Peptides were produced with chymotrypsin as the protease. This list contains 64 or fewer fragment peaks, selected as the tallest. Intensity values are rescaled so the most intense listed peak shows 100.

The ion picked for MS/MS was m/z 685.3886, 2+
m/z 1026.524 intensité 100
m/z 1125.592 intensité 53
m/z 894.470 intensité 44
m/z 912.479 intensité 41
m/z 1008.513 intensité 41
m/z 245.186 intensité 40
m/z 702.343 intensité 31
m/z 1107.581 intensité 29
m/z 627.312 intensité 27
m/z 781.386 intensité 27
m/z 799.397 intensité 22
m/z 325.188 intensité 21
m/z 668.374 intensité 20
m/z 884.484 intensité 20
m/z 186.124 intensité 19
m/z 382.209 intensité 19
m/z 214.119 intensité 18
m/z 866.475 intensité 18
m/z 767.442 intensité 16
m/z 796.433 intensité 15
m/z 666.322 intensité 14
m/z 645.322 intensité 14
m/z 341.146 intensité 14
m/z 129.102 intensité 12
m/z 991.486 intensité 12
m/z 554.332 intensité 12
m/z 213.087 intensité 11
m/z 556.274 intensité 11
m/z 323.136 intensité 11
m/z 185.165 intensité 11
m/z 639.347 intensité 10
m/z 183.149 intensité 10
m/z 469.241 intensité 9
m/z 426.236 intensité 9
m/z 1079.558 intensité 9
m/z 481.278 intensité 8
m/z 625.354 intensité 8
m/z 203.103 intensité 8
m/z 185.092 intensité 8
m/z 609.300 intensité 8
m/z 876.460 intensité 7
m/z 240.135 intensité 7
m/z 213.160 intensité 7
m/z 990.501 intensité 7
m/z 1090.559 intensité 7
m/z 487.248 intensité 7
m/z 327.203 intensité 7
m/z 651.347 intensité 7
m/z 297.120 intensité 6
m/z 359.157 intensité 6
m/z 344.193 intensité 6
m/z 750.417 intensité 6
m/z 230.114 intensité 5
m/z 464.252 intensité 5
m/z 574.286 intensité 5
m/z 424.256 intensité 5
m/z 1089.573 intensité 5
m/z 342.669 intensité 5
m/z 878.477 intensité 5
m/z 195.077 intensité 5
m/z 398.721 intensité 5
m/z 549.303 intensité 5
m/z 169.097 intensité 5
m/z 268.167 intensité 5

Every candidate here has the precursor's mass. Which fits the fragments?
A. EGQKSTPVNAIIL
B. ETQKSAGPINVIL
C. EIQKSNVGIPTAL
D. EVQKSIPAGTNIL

B, namely ETQKSAGPINVIL.

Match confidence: 99%
Assigned peaks:
  1026.524 b10
  1125.592 b11
  894.470 b9-18
  912.479 b9
  1008.513 b10-18
  245.186 y2
  702.343 b7
  1107.581 b11-18
  627.312 b6-18
  781.386 b8-18
  799.397 b8
  325.188 int. PIN
  884.484 a9
  186.124 int. NV-28
  382.209 int. GPIN
  214.119 int. NV
  645.322 b6
  341.146 b3-18
  213.087 b2-18
  556.274 b5-18
  185.165 int. VI-28
  469.241 b4-18
  203.103 a2
  213.160 int. VI
  487.248 b4
  327.203 int. INV
  359.157 b3
  344.193 int. QKS
  230.114 int. TQ
  574.286 b5
  424.256 int. PINV
  342.669 b7-18^2
  268.167 int. GPI